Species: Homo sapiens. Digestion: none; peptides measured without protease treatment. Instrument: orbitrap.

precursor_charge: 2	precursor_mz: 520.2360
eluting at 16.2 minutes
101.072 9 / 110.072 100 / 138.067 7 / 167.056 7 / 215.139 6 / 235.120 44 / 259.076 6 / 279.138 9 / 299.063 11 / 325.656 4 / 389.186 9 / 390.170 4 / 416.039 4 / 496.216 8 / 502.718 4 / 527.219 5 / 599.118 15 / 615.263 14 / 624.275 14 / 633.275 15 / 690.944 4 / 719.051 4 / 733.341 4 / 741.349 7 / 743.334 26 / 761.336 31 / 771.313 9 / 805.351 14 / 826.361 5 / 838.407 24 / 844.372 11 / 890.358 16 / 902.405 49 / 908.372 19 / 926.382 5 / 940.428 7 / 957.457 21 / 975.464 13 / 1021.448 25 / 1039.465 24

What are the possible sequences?
HPSSSHQM[Oxidation]L
Estimated confidence: 99%
Competing matches: none in contention

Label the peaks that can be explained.
imm(H) 110.072, y8 902.405, b2 235.120, b7 761.336, y8-CH4SO 838.407, precursor 1039.465, b8 908.372, b8-H2O 890.358, b6 633.275, int. PSSSHQ 624.275, y7 805.351, b6-H2O 615.263, b8-CH4SO 844.372, imm(Q) 101.072, y3-H2O 389.186, y2 279.138, b5 496.216, y2-CH4SO 215.139, y3-NH3 390.170, a7 733.341